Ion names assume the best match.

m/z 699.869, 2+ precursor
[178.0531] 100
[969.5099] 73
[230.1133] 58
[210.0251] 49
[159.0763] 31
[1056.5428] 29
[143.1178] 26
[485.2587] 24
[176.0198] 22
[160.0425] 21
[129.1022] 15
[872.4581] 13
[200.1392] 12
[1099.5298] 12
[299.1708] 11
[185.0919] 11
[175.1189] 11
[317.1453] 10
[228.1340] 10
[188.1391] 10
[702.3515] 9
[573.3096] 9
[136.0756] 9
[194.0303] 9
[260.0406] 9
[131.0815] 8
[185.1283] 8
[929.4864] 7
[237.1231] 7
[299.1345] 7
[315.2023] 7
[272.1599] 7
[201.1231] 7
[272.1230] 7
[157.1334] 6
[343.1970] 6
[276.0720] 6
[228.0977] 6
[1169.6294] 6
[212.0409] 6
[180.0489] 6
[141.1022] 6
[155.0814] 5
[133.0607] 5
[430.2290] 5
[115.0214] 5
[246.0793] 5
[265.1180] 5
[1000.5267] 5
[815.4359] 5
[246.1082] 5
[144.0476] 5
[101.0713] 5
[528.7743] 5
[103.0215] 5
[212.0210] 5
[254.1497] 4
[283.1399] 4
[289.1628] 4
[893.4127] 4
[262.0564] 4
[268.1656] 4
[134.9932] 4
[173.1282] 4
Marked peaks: a2 131.0815, b2 159.0763, y1 175.1189, b3 230.1133, internal ALS-H2O 254.1497, internal PGL 268.1656, internal ALS 272.1599, y2 289.1628, a4 315.2023, b4 343.1970, b5 430.2290, y9^2 485.2587, y10^2 528.7743, y5 573.3096, y6 702.3515, y7 815.4359, y8 872.4581, y9 969.5099, y10 1056.5428, y11 1169.6294
Interpretation: SAALSPGLENAVNR 99%
PTMs: none; Molecular formula: C58H99N19O21; Observed mass: 1397.723 Da; Peptide ends: one end was not made by the enzyme; Residues the ladder does not order: S1-A2, N10-V12

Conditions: Organism: Macrostomum lignano. Conditions of this sample: strain: DV1; material: adhesive footprints. Peptides were generated by digestion with trypsin. Spectra from Q Exactive, fragmentation method HCD.